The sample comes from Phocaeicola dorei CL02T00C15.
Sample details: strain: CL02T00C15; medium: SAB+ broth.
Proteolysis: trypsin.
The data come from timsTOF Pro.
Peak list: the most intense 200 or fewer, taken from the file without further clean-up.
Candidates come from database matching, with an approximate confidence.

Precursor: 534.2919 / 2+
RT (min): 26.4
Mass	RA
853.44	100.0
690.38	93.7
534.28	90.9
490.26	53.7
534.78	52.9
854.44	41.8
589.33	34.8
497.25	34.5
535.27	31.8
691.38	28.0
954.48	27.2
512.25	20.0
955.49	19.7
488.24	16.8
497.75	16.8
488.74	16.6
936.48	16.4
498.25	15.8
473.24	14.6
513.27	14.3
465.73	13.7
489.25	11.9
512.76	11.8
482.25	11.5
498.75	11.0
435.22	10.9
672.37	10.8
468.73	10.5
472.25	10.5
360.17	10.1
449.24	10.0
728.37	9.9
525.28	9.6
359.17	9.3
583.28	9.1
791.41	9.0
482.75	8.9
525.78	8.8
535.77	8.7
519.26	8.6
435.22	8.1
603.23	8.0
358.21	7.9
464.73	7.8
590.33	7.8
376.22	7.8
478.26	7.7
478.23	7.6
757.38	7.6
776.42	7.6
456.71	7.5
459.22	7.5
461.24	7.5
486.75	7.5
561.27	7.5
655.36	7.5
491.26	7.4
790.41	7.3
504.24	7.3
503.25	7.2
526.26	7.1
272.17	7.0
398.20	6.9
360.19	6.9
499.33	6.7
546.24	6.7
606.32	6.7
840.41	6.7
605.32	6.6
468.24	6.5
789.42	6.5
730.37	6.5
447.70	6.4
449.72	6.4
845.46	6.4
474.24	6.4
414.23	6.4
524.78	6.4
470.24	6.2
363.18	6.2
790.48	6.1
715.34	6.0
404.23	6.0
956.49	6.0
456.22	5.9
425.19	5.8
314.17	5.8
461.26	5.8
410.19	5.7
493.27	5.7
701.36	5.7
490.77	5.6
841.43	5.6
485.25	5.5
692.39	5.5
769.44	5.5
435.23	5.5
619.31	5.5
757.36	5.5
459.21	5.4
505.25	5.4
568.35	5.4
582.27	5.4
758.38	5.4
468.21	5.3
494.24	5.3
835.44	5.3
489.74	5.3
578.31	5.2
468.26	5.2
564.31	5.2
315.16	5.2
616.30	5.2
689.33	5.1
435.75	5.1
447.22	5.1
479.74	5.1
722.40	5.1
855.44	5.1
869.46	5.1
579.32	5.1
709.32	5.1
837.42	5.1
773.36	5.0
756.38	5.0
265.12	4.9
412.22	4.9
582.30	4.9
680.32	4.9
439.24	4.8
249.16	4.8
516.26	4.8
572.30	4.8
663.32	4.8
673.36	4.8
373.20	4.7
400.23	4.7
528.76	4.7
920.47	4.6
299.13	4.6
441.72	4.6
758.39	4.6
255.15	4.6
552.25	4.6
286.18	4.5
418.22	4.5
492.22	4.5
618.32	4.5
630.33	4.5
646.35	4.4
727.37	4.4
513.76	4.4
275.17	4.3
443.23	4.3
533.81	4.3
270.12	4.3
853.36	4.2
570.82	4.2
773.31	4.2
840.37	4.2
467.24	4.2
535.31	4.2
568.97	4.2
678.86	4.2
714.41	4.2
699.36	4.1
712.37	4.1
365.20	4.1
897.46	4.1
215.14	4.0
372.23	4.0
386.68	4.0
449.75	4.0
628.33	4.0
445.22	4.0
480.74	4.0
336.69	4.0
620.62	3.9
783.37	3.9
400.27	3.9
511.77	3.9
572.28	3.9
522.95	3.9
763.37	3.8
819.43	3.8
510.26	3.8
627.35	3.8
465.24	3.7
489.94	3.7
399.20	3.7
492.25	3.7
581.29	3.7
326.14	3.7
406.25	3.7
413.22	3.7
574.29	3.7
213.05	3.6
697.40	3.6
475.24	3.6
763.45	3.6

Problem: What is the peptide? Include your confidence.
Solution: LTYTVNTQK
Conf.: 0.99

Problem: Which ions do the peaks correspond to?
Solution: 853.44 y7+ | 690.38 y6+ | 490.26 y4+ | 854.44 y7+ M+1 | 589.33 y5+ | 691.38 y6+ M+1 | 954.48 y8+ | 955.49 y8+ M+1 | 936.48 y8-H2O+ | 473.24 y4-NH3+ | 672.37 y6-H2O+ | 468.73 y8-H2O++ | 472.25 y4-H2O+ | 525.28 parent-H2O++ | 525.78 parent-H2O++ M+1 | 358.21 y3-H2O+ | 590.33 y5+ M+1 | 376.22 y3+ | 478.23 int YTVN | 461.24 b4-H2O+ | 491.26 y4+ M+1 | 360.19 b3-H2O+ | 474.24 y4-NH3+ M+1 | 956.49 y8+ M+2 | 835.44 y7-H2O+ | 578.31 b5+ | 315.16 int TVN | 572.30 y5-NH3+ | 418.22 y7-H2O++ | 275.17 y2+ | 215.14 b2+ | 336.69 y6-H2O++

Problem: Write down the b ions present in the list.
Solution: b2 and b5.